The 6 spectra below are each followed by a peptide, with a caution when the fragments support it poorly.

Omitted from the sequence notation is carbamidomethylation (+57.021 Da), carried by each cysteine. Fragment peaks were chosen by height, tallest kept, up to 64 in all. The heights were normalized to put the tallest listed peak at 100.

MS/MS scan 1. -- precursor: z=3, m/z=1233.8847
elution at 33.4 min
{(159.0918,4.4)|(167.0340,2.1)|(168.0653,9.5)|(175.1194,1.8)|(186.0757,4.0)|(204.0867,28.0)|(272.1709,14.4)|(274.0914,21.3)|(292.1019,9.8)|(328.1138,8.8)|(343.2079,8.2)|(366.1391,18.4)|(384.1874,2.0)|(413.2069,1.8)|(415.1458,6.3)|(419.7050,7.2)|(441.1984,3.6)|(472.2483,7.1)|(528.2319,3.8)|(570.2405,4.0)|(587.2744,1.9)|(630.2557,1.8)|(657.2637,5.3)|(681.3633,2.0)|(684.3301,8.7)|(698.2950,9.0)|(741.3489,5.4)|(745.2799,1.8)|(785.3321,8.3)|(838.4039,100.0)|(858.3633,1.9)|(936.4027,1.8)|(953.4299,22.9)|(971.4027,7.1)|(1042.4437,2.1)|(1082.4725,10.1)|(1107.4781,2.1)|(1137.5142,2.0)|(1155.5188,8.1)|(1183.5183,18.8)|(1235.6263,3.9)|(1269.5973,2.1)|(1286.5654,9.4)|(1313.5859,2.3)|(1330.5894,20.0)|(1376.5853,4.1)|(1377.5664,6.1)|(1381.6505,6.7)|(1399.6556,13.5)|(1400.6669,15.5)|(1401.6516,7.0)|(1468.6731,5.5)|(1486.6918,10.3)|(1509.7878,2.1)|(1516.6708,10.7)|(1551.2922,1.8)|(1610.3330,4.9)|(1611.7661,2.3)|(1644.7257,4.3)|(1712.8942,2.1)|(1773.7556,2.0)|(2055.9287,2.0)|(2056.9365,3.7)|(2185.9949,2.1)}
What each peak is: {"y1": 175.1194, "y2": 272.1709, "y3": 343.2079, "y4": 472.2483, "y5": 587.2744, "y6": 684.3301, "y7": 741.3489, "y8": 838.4039, "y8++": 419.7050, "y9": 953.4299, "y10": 1082.4725, "y11": 1183.5183, "y12": 1330.5894, "y13": 1516.6708, "y14": 1644.7257, "y15": 1773.7556, "y19++": 1107.4781, "b7": 681.3633, "b10": 1042.4437, "b11": 1155.5188, "b12": 1286.5654, "b13": 1399.6556, "b14": 1486.6918, "b19": 2055.9287, "y5-NH3": 570.2405, "y9-NH3": 936.4027, "b11-H2O": 1137.5142, "b13-H2O": 1381.6505, "b14-H2O": 1468.6731, "internal-PDD": 328.1138, "internal-PSQA": 384.1874, "internal-SPDD": 415.1458, "internal-PDDI": 441.1984, "internal-PSQAMD": 630.2557, "internal-PDDIEQ": 698.2950, "imm. W": 159.0918, "b13 isotope": 1400.6669, "b19 isotope": 2056.9365}
Candidate: SPLPSQAMDDLMLSPDDIEQWFTEDPGPDEAPR 99%
Species: Homo sapiens; Neutral mass: 3698.632 Da

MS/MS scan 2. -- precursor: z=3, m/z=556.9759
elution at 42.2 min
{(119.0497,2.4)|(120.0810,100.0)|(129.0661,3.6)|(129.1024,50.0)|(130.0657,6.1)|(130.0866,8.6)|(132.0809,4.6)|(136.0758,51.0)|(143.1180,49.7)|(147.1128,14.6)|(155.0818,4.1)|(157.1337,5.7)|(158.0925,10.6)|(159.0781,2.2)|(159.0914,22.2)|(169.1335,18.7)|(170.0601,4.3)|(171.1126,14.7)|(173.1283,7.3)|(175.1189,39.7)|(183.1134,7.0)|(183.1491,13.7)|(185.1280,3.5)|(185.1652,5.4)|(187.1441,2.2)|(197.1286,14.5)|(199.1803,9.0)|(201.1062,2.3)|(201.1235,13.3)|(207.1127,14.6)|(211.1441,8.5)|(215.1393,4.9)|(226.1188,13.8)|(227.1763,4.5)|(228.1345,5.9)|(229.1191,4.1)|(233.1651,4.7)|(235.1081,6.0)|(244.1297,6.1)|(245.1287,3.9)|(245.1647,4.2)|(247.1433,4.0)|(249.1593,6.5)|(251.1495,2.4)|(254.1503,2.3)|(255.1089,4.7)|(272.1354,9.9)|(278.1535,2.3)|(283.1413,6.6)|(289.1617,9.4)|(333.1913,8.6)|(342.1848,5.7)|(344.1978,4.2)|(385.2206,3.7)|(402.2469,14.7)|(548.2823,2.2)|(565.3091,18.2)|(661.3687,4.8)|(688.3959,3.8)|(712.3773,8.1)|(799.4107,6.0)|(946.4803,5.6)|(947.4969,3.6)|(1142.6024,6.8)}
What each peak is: {"y1": 175.1189, "y2": 289.1617, "y3": 402.2469, "y4": 565.3091, "y5": 712.3773, "y6": 799.4107, "y7": 946.4803, "y9": 1142.6024, "b2": 171.1126, "y1-NH3": 158.0925, "y2-NH3": 272.1354, "y3-NH3": 385.2206, "y4-NH3": 548.2823, "a2": 143.1180, "internal-PV-CO": 169.1335, "internal-PV": 197.1286, "internal-LL-CO": 199.1803, "internal-LD-CO": 201.1235, "internal-FS-CO": 207.1127, "internal-LL": 227.1763, "internal-LN": 228.1345, "internal-LD": 229.1191, "internal-FS": 235.1081, "internal-DK": 244.1297, "internal-VF": 247.1433, "internal-PVF": 344.1978, "imm. F": 120.0810, "imm. Y": 136.0758}
Candidate: GLLDKPVFSFYLNR 99%
Species: Homo sapiens; Neutral mass: 1667.906 Da

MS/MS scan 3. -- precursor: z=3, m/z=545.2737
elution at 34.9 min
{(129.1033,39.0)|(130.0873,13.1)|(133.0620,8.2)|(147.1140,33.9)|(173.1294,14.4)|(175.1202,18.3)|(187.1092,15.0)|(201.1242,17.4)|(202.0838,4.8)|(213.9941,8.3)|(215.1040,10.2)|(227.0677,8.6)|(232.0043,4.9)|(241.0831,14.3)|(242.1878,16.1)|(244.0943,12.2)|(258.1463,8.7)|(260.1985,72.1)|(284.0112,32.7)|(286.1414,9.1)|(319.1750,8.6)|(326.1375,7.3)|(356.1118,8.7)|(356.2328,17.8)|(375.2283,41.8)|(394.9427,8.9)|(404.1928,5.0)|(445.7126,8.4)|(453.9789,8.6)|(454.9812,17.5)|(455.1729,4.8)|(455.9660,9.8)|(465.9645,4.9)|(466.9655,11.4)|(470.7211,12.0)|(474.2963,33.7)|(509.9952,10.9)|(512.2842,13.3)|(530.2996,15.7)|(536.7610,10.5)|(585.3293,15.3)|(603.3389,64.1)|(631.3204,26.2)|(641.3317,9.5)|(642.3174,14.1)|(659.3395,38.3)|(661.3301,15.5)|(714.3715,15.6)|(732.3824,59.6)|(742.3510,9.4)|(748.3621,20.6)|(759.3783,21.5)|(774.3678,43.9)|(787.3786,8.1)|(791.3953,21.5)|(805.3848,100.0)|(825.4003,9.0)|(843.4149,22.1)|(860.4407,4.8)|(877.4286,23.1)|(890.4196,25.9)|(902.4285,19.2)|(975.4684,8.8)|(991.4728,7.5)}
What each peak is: {"y1": 147.1140, "y2": 260.1985, "y3": 375.2283, "y4": 474.2963, "y5": 603.3389, "y6": 732.3824, "y7": 860.4407, "y8": 975.4684, "b2": 242.1878, "b3": 356.2328, "b5": 530.2996, "b6": 659.3395, "b7": 774.3678, "b8": 902.4285, "y1-H2O": 129.1033, "y1-NH3": 130.0873, "y5-H2O": 585.3293, "y6-H2O": 714.3715, "y7-NH3": 843.4149, "b5-H2O": 512.2842, "b6-H2O": 641.3317, "b6-NH3": 642.3174, "internal-VD-CO": 187.1092, "internal-NS": 202.0838, "internal-VD": 215.1040, "internal-DQ": 244.0943}
Candidate: KLNSSEDQEEVDIK 99%
Species: Homo sapiens; Neutral mass: 1632.799 Da

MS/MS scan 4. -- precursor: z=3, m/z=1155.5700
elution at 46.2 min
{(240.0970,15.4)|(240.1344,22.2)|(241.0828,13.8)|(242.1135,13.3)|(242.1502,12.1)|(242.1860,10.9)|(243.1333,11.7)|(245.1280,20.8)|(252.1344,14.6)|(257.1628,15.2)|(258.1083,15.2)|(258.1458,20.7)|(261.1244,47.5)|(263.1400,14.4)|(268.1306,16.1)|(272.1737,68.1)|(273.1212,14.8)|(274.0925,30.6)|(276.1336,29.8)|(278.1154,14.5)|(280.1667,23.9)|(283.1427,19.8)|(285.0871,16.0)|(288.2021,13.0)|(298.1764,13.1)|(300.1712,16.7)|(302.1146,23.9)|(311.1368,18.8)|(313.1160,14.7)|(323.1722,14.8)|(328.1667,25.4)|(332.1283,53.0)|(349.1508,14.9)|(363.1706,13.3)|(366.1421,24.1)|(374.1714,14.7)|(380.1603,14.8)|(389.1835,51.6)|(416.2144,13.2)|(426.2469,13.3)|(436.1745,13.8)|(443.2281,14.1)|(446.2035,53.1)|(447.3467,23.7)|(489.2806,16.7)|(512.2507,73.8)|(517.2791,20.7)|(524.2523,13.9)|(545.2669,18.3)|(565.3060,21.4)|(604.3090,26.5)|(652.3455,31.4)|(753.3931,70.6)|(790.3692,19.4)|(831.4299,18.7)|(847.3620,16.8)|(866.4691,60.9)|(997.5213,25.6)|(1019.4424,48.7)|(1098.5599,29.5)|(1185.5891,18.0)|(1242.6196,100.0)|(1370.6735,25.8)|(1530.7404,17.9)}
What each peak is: {"y4": 565.3060, "y5": 652.3455, "y6": 753.3931, "y7": 866.4691, "y8": 997.5213, "y9": 1098.5599, "y10": 1185.5891, "y11": 1242.6196, "y12": 1370.6735, "y2-NH3": 257.1628, "internal-QGS": 273.1212, "internal-YQG": 349.1508, "internal-PYQ": 389.1835, "internal-PYQG": 446.2035, "internal-PLWD": 512.2507, "internal-KPYQ": 517.2791}
Candidate: SLIKPYQGVGSSSMPLWDFQGSTMLTSQYVR at M+1 75%; or SLIKPYQ[Deamidated]GVGSSSMPLWDFQGSTMLTSQYVR 10%
A deamidated peptide is hard to tell from a heavier isotope of the unmodified one.
Species: Homo sapiens; Neutral mass: 3463.688 Da (M+1 peak)

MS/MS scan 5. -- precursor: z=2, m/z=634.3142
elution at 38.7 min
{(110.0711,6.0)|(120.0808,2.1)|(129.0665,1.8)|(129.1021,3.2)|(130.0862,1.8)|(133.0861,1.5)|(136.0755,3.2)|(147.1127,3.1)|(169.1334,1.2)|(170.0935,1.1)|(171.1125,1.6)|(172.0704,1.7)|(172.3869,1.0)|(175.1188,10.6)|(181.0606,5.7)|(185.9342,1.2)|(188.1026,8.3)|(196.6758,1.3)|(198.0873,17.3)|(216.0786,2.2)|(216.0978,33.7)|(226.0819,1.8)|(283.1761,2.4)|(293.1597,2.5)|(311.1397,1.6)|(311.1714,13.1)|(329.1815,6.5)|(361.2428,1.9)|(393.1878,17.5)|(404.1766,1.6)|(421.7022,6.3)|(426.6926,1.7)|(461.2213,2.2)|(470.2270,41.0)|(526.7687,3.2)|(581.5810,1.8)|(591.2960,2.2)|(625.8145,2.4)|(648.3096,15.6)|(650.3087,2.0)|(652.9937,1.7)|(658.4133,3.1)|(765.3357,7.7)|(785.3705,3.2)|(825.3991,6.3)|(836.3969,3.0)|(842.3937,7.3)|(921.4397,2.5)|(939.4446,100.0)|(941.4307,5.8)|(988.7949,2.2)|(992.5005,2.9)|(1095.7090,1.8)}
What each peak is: {"y1": 175.1188, "y5": 591.2960, "y6": 648.3096, "y7": 785.3705, "y7++": 393.1878, "y8": 842.3937, "y8++": 421.7022, "y9": 939.4446, "y9++": 470.2270, "y10++": 526.7687, "b2": 216.0978, "b3": 329.1815, "y9-H2O": 921.4397, "y9-H2O++": 461.2213, "b2-H2O": 198.0873, "b3-H2O": 311.1714, "a2": 188.1026, "internal-GI": 171.1125, "imm. H": 110.0711}
Candidate: NTIPGHGGIMDR 99%
Neutral mass: 1266.614 Da

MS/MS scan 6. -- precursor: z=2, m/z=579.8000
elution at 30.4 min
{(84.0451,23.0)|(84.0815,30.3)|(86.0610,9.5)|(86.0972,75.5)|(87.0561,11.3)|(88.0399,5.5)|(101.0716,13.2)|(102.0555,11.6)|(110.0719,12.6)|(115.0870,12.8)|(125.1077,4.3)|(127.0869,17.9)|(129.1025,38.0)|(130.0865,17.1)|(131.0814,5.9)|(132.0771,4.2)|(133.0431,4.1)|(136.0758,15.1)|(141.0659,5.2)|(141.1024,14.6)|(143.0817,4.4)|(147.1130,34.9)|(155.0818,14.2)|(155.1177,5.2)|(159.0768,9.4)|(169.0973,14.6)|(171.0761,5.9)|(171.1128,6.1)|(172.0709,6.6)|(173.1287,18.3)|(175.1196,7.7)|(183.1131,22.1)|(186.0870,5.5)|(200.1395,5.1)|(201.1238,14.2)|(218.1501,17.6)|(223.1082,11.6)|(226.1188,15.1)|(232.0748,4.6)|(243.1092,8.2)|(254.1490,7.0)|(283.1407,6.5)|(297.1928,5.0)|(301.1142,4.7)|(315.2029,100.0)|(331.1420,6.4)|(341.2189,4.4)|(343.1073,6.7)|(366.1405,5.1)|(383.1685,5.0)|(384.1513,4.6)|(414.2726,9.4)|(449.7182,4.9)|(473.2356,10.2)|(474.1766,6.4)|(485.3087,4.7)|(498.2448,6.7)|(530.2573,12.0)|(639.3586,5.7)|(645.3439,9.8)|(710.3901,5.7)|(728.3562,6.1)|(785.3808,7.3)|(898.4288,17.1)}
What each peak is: {"y1": 147.1130, "y2": 218.1501, "y3": 315.2029, "y4": 414.2726, "y5": 485.3087, "y6": 645.3439, "b2": 201.1238, "y1-H2O": 129.1025, "y1-NH3": 130.0865, "y2-H2O": 200.1395, "y3-H2O": 297.1928, "b2-H2O": 183.1131, "b3-H2O": 254.1490, "a2": 173.1287, "internal-SA-CO": 131.0814, "internal-SA-H2O": 141.0659, "internal-PA-CO": 141.1024, "internal-SA": 159.0768, "internal-PA": 169.0973, "internal-AV": 171.1128, "internal-AN": 186.0870, "internal-CA": 232.0748, "internal-NQ": 243.1092, "internal-CAV": 331.1420, "internal-ANQC": 474.1766, "imm. Q-NH3": 84.0451, "imm. K-NH3": 84.0815, "imm. L/I": 86.0972, "imm. N": 87.0561, "imm. Q": 101.0716, "imm. C(cam)": 133.0431}
Candidate: LSANQCAVPAK 99%
Species: Homo sapiens; Neutral mass: 1157.585 Da

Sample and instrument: The sample is from Homo sapiens. Note that fragmentation was by HCD.